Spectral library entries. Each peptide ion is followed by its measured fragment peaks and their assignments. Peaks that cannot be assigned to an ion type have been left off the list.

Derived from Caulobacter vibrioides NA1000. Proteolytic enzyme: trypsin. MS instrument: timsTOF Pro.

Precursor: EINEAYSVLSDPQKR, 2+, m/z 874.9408
339.162 3 b3-H2O+
354.216 2 internal PQK
468.200 3 b4-H2O+
486.219 5 b4+
528.324 21 y4+
557.254 5 b5+
596.822 2 y10++
730.385 8 y6+
789.341 3 b7-H2O+
807.344 2 b7+
843.479 3 y7+
942.538 2 y8+
1029.558 4 y9+
1192.627 3 y10+
1748.883 100 p+
Certainty: 99%

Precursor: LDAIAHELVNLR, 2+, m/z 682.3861
229.119 7 b2+
300.155 9 b3+
338.147 2 internal AHE
472.767 1 b9-H2O++
484.281 3 b5+
501.315 3 y4+
559.825 2 y10-NH3++
614.393 16 y5+
625.845 2 y11++
725.430 3 y6-H2O+
743.440 21 y6+
750.379 2 b7+
863.465 2 b8+
880.498 41 y7+
951.537 32 y8+
1064.619 11 y9+
1135.658 22 y10+
1363.770 100 p+
Certainty: 99%

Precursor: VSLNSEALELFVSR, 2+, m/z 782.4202
233.163 31 internal LF-CO
261.161 37 internal LF
282.181 74 b3-H2O+
315.166 27 internal SLN
386.240 37 a4+
414.235 38 b4+
508.290 57 y4+
612.294 38 b6-H2O+
621.371 61 y5+
680.866 33 y12-NH3++
750.424 85 y6+
773.419 58 p-H2O++
863.497 66 y7+
934.543 100 y8+
1063.569 48 y9+
1150.606 100 y10+
1246.646 26 y11-H2O+
1264.652 76 y11+
1464.755 47 y13+
Certainty: 99%